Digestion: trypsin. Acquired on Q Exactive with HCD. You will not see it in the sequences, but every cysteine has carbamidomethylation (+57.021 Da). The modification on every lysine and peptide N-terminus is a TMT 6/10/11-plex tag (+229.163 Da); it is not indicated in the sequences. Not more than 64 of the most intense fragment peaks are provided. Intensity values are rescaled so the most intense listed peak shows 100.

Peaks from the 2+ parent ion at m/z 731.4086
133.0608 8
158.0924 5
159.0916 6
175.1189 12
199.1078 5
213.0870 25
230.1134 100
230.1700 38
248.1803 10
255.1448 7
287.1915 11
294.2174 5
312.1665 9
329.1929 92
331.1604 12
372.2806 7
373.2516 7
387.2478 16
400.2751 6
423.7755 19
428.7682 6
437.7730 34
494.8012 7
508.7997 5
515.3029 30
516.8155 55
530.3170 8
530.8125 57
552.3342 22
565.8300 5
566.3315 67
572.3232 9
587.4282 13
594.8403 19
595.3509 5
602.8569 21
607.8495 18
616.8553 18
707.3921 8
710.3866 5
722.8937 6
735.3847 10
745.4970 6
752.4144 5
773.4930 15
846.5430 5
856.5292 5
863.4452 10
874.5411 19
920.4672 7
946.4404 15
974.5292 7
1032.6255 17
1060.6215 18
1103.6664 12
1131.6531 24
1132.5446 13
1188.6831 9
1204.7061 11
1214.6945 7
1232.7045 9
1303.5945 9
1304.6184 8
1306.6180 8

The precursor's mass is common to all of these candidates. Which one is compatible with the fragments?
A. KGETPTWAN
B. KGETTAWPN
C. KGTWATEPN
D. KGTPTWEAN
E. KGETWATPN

Candidate E, KGETWATPN.

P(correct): 99%
Interpreted peaks:
mz,ion
133.0608,y1
159.0916,W immonium
199.1078,internal-TP
213.0870,y2-NH3
230.1134,y2
230.1700,cleaved tag
331.1604,y3
428.7682,b4-H2O(2+)
437.7730,b4(2+)
530.8125,b5(2+)
566.3315,b6(2+)
587.4282,b1
607.8495,b7-H2O(2+)
616.8553,b7(2+)
722.8937,parent-NH3(2+)
745.4970,a3
773.4930,b3
846.5430,a4
856.5292,b4-H2O
874.5411,b4
1032.6255,a5
1060.6215,b5
1103.6664,a6
1131.6531,b6
1204.7061,a7
1214.6945,b7-H2O
1232.7045,b7